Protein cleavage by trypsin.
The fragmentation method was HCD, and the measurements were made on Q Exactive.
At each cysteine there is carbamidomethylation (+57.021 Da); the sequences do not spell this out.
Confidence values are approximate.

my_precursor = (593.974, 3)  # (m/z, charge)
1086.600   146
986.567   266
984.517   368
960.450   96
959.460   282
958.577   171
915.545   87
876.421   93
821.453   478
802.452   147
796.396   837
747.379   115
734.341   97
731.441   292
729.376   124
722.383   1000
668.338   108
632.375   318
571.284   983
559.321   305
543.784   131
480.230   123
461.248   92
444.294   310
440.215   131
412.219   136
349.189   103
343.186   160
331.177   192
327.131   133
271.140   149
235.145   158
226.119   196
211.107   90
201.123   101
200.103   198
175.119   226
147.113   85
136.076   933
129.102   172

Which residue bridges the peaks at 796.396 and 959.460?
Observed difference: 163.064. Matching residue: tyrosine (Y). Residue mass: 163.063.

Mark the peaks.
136.076 → immonium Y
175.119 → y1
226.119 → int. PQ
444.294 → y4
480.230 → b8^2
559.321 → y5
571.284 → b5
668.338 → b6
722.383 → y6
796.396 → b7
821.453 → y7
959.460 → b8
984.517 → y8

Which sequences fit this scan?
RAIDDPQYVYDAVVR
ID confidence: 0.99
Runners-up: none

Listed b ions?
b5, b6, b7 and b8.

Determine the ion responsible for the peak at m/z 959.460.
At m/z 959.460 the ion is b8, which denotes the first 8 residues (RAIDDPQY), charge 1+.

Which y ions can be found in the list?
y1, y4, y5, y6, y7 and y8.